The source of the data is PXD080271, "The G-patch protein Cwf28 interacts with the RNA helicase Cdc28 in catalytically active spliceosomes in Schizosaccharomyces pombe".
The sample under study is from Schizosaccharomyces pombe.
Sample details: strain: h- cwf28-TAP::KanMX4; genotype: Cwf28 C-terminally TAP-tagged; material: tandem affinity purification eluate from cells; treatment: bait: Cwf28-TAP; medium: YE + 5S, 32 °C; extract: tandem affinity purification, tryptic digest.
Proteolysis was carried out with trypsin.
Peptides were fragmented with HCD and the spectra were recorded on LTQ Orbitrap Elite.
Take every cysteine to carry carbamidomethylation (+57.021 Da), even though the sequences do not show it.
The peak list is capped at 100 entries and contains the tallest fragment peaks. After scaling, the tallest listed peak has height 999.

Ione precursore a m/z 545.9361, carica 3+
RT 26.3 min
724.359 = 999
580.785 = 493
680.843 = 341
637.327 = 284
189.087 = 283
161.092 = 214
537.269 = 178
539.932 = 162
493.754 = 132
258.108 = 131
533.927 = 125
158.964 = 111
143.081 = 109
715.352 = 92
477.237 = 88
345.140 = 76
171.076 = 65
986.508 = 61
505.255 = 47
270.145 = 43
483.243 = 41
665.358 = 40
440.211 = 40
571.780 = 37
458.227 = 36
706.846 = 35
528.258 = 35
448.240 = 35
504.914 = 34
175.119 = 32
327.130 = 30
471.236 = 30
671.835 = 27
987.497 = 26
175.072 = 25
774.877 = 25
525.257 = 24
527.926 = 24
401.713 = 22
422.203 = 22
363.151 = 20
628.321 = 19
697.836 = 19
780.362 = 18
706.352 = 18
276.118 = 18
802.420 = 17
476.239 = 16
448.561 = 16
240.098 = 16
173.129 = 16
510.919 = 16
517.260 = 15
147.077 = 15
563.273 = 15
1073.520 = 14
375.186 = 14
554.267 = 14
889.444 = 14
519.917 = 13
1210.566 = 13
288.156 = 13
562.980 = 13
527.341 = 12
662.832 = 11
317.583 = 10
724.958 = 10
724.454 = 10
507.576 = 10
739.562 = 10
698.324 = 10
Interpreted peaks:
y1 +R: 175.119
y6: 665.358
y7 +H: 802.420
y7++: 401.713
y8 +S: 889.444
y9 +P: 986.508
y9++: 493.754
y10 +S: 1073.520
y10++: 537.269
y11++ +S: 580.785
y12++ +L: 637.327
y13++ +S: 680.843
y14++ +S: 724.359
y14+++: 483.243
y15++ +T: 774.877
b2 +ST: 189.087
b3 +S: 276.118
b4 +S: 363.151
b5 +L: 476.239
b6 +S: 563.273
y10-H2O++: 528.258
y11-H2O++: 571.780
y12-H2O++: 628.321
y13-H2O++: 671.835
y14-H2O++: 715.352
b2-H2O: 171.076
b3-H2O: 258.108
b4-H2O: 345.140
b5-H2O: 458.227
a2: 161.092
a5: 448.240
parent-H2O+++: 539.932
int. SS-CO: 147.077
int. SS: 175.072
int. SSL-H2O: 270.145
int. SSL: 288.156
int. SSLS: 375.186
Proposed sequence: STSSLSSPSHSTSSKR
Confidence in the match: 0.99
PTMs: none | Formula: C64H110N22O28 | Monoisotopic mass: 1634.7860 Da | Explained intensity: 80% | Bonds covered: 11 of 15 | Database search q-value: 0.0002 | Protein match: Eukaryotic translation initiation factor 4 gamma (tif471, Q10475) | Protein positions: 757-772